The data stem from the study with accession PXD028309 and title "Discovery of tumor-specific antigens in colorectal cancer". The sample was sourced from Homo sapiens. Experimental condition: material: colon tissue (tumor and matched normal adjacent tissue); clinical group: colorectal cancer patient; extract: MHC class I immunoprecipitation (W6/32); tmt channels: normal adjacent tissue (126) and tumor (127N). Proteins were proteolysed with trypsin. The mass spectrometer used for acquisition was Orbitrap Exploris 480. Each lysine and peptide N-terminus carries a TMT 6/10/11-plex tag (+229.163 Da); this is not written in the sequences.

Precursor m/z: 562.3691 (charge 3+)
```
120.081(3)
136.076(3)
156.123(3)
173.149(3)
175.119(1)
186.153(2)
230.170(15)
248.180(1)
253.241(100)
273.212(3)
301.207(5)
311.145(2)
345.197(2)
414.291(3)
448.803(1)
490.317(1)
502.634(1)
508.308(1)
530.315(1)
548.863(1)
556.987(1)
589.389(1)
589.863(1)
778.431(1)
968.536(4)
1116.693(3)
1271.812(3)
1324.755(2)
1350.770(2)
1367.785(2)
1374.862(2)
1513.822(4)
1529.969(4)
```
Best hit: ALPEKVVNK
Est. probability: 0.70
Neutral mass: 1684.085 Da
Assigned peaks:
* 490.317 = y2 +NK
* 589.389 = y3 +V
* 1271.812 = y7
* 301.207 = b1 +A
* 414.291 = b2 +L
* 548.863 = b6++
* 273.212 = a1
* 230.170 = intact tag